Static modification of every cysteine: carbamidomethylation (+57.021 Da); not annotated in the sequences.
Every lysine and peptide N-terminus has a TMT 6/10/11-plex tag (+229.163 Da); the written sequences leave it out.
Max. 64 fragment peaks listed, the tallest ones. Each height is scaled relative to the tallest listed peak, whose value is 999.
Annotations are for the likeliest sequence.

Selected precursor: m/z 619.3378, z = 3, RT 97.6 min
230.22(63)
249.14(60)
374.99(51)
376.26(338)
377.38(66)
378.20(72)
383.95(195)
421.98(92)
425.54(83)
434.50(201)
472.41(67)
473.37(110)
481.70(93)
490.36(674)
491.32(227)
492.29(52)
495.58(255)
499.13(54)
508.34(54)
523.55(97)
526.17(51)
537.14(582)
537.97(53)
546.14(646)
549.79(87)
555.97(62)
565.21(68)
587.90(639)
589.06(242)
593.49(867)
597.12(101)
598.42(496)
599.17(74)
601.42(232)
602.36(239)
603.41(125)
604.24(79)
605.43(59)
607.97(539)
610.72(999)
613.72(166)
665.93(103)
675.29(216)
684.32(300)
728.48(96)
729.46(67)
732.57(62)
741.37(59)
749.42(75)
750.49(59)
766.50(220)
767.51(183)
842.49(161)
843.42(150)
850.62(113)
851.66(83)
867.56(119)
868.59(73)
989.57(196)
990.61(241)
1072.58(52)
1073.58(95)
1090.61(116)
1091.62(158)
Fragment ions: 376.26 [y1 +K] | 490.36 [y2 +N] | 766.50 [y4 +FE] | 383.95 [y4++] | 867.56 [y5 +T] | 434.50 [y5++] | 728.48 [b4] | 842.49 [b6 +GG] | 421.98 [b6++] | 989.57 [b7 +F] | 495.58 [b7++] | 1090.61 [b8 +T] | 546.14 [b8++] | 684.32 [b10++ +FE] | 473.37 [y2-NH3] | 601.42 [y3-H2O] | 602.36 [y3-NH3] | 749.42 [y4-NH3] | 555.97 [y8-H2O++] | 1072.58 [b8-H2O] | 1073.58 [b8-NH3] | 537.14 [b8-H2O++] | 613.72 [precursor-H2O+++] | 377.38 [y1 13C] | 491.32 [y2 13C] | 603.41 [y3-NH3 13C] | 868.59 [y5 13C]
Best hit: IEQQGGFTFENK (confidence 99%)
Error: +1.8 ppm | Share of listed intensity explained: 46% | Organism: Homo sapiens

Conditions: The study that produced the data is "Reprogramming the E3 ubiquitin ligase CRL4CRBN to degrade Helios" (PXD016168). Sampled organism(s): Homo sapiens. The sample: run type: fraction series; strain: Jurkat; material: cells; health: T-cell acute lymphoblastic leukemia cell line; time: 4 hours; tmt channels: vehicle (DMSO) x3, ALV1 1 µM, ALV2 1 µM; fraction: 8. Enzyme used for proteolysis: trypsin. Mass spectrometer: Orbitrap Fusion Lumos. Fragmentation method: CID. The fragment scans are low resolution (about ±0.5 m/z).